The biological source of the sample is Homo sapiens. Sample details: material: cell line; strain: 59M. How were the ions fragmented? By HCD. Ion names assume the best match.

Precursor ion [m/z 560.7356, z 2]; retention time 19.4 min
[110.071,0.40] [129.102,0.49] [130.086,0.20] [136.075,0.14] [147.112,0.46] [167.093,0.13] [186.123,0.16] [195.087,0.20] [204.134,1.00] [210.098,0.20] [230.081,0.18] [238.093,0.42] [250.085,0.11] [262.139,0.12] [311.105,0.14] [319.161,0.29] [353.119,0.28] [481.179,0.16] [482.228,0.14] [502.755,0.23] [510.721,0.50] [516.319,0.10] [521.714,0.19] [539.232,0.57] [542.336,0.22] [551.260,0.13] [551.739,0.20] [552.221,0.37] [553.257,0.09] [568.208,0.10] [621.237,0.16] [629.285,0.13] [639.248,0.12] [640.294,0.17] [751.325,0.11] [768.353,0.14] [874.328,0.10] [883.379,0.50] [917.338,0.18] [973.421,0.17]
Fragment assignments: 110.07: Imm-H, 129.10: y1-H2O, 130.09: y1-NH3, 136.08: Imm-Y, 147.11: y1, 186.12: y2-H2O, 204.13: y2, 210.10: a2, 238.09: b2, 319.16: y3, 353.12: b3, 481.18: b4, 482.23: y4, 510.72: y9 2+, 552.22: precursor-NH3 2+, 553.26: y5, 568.21: b5, 621.24: b6-H2O, 639.25: b6, 640.29: y6, 751.33: y7-NH3, 768.35: y7, 883.38: y8, 917.34: b8
Candidate: [+43.0058]-GHDQSAYDGK
How sure: 0.99
Chemical formula: C45H65N15O19; Theoretical neutral mass: 1119.4581 Da; Bond coverage: 9 of 9; Neutral mass: 1119.457 Da